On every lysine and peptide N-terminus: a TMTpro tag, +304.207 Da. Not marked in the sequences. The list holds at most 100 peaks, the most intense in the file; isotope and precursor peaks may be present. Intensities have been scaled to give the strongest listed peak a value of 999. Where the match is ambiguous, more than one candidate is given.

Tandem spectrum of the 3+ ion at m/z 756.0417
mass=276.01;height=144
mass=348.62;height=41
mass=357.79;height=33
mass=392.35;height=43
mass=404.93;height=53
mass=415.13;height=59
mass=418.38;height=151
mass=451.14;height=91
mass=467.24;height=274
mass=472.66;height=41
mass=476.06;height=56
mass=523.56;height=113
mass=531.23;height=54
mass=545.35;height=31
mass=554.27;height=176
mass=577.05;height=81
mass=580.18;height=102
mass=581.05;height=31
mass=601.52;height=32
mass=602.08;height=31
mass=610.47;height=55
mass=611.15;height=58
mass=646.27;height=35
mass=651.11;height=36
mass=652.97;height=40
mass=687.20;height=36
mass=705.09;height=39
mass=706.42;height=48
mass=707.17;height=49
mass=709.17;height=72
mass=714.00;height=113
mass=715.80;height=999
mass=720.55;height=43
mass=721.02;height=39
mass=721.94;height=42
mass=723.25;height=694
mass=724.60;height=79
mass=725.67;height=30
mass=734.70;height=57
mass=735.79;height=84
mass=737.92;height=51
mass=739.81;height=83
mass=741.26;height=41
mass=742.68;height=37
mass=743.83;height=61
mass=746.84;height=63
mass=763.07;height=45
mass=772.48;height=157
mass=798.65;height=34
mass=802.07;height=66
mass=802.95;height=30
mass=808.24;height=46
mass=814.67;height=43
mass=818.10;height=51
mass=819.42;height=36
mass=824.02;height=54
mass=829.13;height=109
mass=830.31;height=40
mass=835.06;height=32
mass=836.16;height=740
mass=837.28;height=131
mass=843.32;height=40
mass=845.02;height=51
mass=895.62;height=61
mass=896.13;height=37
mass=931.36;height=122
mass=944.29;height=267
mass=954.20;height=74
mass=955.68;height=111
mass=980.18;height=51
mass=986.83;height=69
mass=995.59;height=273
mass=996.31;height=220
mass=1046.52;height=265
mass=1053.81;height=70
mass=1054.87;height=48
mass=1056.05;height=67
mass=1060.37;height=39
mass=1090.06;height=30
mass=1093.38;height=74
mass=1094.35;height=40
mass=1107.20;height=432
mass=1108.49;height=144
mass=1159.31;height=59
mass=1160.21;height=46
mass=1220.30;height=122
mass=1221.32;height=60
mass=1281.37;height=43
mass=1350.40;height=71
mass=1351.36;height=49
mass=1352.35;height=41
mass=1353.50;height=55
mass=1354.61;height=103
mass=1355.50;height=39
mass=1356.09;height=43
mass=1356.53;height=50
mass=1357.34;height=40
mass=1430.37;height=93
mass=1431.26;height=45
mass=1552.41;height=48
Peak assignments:
276.01  y2
404.93  y3
476.06  y4
577.05  y5
714.00  y6
829.13  y7
944.29  y8
472.66  y8 2+
1107.20  y9
554.27  y9 2+
1220.30  y10
1430.37  y12
715.80  y12 2+
772.48  y13 2+
723.25  b4
836.16  b5
467.24  b6 2+
523.56  b7 2+
1159.31  b8
1552.41  b11
931.36  b14 2+
995.59  b15 2+
705.09  b4-H2O
451.14  a2
580.18  b8 2+ or a3
1046.52  b16 2+ or b7
830.31  y7 M+1
837.28  b5 M+1
1160.21  b8 M+1
1221.32  y10 M+1
1431.26  y12 M+1
Potential peptides: {"SSEDIPLIYDDHTAETR": 0.99}
PTMs: only the fixed ones | Theoretical neutral mass: 2265.1086 Da | Error: -2.3 ppm | Bond coverage: 12 of 16 | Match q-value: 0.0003

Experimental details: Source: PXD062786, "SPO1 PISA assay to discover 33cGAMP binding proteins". Sample organism: Bacillus phage SPO1. The study asks which proteins in Bacillus phage SPO1-infected cell lysate bind the bacterial immune signal 3′3′-cGAMP, as part of discovering the anti-CBASS protein Acb4. Lysates were incubated with buffer, 3′3′-cGAMP or 3′3′-cGG, heated across a temperature gradient, and the soluble proteins were compared by TMT-multiplexed proteome integral solubility alteration (PISA) proteomics. Conditions of this sample: material: phage-infected cell lysate; extract: soluble protein after heat treatment (PISA); multiplexed conditions: buffer control, 3′3′-cGAMP 200 µM, 3′3′-cGG 200 µM; heat gradient 48–58 °C. Protease used: trypsin. The peptide ions were fragmented by CID; the mass spectrometer was Orbitrap Eclipse. MS2 resolution: low (0.5 m/z tolerance).